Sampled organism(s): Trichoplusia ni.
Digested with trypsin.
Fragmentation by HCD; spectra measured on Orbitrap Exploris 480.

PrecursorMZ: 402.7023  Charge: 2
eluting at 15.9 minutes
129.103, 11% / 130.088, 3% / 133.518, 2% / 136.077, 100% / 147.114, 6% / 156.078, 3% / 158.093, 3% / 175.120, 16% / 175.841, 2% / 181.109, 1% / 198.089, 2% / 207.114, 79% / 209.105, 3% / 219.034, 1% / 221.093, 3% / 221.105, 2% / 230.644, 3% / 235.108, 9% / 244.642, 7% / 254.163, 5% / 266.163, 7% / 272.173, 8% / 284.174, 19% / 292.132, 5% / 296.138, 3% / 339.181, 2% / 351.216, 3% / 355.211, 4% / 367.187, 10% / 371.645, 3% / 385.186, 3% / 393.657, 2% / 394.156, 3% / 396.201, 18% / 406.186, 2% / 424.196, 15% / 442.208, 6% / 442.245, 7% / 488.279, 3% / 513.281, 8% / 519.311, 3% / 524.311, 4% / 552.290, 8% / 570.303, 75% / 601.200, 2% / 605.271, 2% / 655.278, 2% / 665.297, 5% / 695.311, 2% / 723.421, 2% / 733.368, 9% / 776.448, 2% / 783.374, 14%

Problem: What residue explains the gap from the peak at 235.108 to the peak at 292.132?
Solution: Here the gap is 57.024, a match for glycine (G) with its residue mass of 57.021.

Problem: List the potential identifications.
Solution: AYGASAHK
Confidence: confident, 99%

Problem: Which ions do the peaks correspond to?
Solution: [(129.103, "y1-H2O+"), (130.088, "y1-NH3+"), (136.077, "imm. Y"), (147.114, "y1+"), (181.109, "int. AH-CO"), (207.114, "a2+"), (209.105, "int. AH"), (221.093, "int. YG"), (235.108, "b2+"), (266.163, "y2-H2O+"), (284.174, "y2+"), (292.132, "b3+"), (296.138, "int. SAH"), (355.211, "y3+"), (367.187, "y7++"), (442.245, "y4+"), (513.281, "y5+"), (552.290, "y6-H2O+"), (570.303, "y6+"), (733.368, "y7+")]

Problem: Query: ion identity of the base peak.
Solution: The peak at m/z 136.077 belongs to imm. Y, i.e. the immonium ion of tyrosine.

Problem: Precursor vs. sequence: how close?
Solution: We calculate m/z 402.7036, so the error is -3.2 ppm.

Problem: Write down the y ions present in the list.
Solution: y1, y2, y3, y4, y5, y6 and y7.

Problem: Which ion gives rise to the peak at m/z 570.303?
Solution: The annotation at m/z 570.303 is y6+, which stands for the last 6 residues (GASAHK), charge 1+.